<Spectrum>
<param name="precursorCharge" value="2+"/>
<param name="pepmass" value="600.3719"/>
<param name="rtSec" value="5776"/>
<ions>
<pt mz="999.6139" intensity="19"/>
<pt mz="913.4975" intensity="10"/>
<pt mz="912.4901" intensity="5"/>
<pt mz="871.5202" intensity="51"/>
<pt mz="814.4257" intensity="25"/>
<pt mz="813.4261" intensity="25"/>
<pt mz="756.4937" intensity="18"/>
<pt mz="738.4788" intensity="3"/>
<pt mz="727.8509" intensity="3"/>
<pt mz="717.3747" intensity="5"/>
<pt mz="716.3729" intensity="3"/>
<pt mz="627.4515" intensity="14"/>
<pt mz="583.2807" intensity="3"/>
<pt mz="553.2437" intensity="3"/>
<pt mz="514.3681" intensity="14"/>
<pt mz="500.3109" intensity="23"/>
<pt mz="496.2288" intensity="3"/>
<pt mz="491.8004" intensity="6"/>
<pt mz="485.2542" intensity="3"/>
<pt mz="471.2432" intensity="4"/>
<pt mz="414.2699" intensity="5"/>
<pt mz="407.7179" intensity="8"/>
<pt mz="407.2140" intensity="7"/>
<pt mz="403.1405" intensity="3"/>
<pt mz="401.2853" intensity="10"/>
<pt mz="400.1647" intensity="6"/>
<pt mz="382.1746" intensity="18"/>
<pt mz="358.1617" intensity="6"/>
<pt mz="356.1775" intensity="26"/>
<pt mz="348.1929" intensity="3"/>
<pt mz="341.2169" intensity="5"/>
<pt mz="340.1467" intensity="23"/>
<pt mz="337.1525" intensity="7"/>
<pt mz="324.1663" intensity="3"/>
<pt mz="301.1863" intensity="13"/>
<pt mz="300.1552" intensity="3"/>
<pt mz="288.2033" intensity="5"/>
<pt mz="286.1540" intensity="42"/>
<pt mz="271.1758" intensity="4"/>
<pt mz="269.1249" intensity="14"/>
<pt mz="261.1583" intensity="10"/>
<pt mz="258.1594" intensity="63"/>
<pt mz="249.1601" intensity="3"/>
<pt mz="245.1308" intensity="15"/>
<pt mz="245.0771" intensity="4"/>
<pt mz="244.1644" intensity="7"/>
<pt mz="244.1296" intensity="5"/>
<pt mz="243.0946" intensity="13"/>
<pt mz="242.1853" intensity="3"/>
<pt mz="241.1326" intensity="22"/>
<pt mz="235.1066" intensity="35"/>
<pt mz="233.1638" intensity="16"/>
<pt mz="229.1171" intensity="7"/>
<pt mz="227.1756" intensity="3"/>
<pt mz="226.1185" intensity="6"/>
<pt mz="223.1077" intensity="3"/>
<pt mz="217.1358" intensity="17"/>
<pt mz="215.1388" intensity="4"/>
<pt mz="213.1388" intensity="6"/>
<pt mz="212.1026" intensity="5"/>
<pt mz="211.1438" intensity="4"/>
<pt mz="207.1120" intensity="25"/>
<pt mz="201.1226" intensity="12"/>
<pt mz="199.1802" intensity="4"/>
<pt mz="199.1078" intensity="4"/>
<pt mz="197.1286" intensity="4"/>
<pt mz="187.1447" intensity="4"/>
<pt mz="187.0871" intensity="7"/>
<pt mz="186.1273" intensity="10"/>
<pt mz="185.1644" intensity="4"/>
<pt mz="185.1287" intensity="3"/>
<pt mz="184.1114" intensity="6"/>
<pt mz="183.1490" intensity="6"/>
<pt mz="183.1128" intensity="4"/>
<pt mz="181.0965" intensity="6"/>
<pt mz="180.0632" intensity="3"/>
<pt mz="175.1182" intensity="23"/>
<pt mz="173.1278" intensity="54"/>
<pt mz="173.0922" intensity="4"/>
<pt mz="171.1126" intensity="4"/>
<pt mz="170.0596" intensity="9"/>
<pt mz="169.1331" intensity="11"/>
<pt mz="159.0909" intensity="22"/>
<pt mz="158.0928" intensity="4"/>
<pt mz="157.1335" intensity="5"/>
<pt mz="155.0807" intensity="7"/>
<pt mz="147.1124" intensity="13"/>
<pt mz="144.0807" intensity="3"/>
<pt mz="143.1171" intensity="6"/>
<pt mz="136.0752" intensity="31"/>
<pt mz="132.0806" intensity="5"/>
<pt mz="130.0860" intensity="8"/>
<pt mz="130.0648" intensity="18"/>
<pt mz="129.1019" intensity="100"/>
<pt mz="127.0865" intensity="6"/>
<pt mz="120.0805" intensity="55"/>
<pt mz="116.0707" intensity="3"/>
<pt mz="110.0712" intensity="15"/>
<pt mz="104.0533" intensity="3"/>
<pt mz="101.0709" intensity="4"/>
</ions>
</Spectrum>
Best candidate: SLKDELLIIR (prob. 99%)
PTMs: none
Elemental formula: C54H98N14O16
Precursor neutral mass: 1198.729 Da
Order taken from the database: S1-L2
Matched peaks: y1-NH3 at 158.0928 | a2 at 173.1278 | y1 at 175.1182 | b2-H2O at 183.1128 | b2 at 201.1226 | y2-NH3 at 271.1758 | y2 at 288.2033 | internal DEL-H2O at 340.1467 | internal DEL at 358.1617 | y3 at 401.2853 | internal DELL at 471.2432 | y8-NH3++ at 491.8004 | y8++ at 500.3109 | y4 at 514.3681 | y5 at 627.4515 | y6-H2O at 738.4788 | y6 at 756.4937 | y7 at 871.5202 | y8 at 999.6139

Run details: Protein digestion was performed with trypsin. The peptide ions were fragmented by HCD; the mass spectrometer was Q Exactive.